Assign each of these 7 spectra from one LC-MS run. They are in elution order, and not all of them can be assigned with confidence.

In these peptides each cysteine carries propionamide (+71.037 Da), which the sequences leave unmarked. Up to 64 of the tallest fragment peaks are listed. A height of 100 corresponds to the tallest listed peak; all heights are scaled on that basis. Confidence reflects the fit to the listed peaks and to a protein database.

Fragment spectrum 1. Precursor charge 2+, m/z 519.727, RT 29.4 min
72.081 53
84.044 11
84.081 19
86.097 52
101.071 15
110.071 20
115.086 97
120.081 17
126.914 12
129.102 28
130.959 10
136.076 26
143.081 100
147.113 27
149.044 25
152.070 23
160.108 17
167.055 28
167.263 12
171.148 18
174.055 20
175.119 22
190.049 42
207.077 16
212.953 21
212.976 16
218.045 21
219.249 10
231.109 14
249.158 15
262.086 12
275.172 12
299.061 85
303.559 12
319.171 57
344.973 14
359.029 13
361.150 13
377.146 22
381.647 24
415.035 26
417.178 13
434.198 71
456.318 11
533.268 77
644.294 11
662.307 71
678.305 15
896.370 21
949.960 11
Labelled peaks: no assignments
What it could be: not identified

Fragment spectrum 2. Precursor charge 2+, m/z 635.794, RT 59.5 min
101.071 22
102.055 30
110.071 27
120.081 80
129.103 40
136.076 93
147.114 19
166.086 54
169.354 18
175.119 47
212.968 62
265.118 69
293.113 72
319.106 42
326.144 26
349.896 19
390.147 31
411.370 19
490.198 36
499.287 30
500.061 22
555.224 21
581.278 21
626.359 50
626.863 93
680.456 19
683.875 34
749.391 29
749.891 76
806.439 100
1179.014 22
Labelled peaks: no assignments
What it could be: not identified

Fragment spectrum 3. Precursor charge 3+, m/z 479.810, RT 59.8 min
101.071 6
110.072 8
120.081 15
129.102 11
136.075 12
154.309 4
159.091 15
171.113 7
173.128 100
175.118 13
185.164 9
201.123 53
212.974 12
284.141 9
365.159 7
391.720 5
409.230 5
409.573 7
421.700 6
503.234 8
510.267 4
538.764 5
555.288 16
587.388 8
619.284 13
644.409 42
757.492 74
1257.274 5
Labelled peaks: no assignments
What it could be: no confident match

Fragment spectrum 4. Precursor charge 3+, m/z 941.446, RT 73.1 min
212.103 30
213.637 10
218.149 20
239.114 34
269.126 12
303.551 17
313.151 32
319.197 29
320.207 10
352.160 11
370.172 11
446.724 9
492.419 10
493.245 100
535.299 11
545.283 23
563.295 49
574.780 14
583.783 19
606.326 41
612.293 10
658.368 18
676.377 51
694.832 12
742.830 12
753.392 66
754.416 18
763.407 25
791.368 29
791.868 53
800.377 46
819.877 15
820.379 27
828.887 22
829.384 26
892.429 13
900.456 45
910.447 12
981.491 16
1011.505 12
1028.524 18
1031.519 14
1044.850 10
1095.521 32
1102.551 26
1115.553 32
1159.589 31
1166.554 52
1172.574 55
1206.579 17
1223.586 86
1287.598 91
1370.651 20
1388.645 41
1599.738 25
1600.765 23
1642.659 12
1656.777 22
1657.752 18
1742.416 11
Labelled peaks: no assignments
What it could be: unknown

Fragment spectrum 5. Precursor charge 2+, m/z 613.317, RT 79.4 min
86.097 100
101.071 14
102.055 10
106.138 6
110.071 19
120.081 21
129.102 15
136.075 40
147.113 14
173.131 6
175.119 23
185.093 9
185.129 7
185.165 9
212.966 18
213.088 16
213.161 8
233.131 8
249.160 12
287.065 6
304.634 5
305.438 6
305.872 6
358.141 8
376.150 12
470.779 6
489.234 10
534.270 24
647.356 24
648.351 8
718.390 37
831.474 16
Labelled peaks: no assignments
What it could be: no confident match

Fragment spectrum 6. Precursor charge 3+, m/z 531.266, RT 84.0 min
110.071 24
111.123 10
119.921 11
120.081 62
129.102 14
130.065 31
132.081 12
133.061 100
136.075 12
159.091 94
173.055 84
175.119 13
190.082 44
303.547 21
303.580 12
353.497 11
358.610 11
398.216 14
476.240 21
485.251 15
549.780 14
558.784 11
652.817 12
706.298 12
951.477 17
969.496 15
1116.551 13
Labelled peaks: no assignments
What it could be: none found

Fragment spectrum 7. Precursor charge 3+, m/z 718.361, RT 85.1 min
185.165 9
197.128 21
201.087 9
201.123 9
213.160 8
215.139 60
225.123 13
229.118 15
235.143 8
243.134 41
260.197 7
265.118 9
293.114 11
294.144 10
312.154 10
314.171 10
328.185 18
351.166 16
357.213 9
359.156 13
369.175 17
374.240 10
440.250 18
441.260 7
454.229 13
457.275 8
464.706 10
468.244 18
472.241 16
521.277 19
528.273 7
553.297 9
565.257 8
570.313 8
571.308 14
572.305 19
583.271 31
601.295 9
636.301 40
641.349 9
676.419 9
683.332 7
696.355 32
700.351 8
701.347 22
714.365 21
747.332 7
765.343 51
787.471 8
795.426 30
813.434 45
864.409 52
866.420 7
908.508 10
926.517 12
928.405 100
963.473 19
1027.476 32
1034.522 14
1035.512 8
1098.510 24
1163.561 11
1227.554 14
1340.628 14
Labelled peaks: 185.165 [int(LV-CO)] | 201.087 [int(EA)] | 201.123 [int(LS)] | 213.160 [int(LV)] | 215.139 [a2] | 225.123 [b2-H2O] | 229.118 [int(DL)] | 243.134 [b2] | 260.197 [y2] | 265.118 [int(YE-CO)] | 293.114 [int(YE)] | 312.154 [b3-H2O] | 314.171 [int(IEA)] | 328.185 [int(VDL)] | 357.213 [y3-NH3] | 359.156 [int(SGVD)] | 369.175 [b4-H2O] | 374.240 [y3] | 457.275 [y4-CH4SO] | 464.706 [y7++] | 468.244 [b5-H2O] | 521.277 [y4] | 572.305 [y5-CH4SO] | 583.271 [b6-H2O] | 636.301 [y5] | 696.355 [b7-H2O] | 701.347 [y6-CH4SO] | 714.365 [b7] | 747.332 [y6-H2O] | 765.343 [y6] | 795.426 [b8-H2O] | 813.434 [b8] | 864.409 [y7-CH4SO] | 908.508 [b9-H2O] | 926.517 [b9] | 928.405 [y7] | 963.473 [y8-CH4SO] | 1027.476 [y8] | 1098.510 [y9] | 1163.561 [y10-CH4SO] | 1227.554 [y10] | 1340.628 [y11]
What it could be:
  ELSGVDLVIEAVYEDM(ox)NLK: 0.99
From protein: Peroxisomal bifunctional enzyme (EHHADH, A0AAA9SND8)

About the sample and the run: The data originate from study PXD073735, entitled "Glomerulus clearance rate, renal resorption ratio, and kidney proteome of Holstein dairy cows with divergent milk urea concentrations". The biological source of the sample is Bos taurus. Conditions of this sample: strain: German Holstein; material: kidney cortex and medulla; medium: total mixed ration, 15% crude protein. Proteolysis: trypsin. MS used: Q Exactive HF.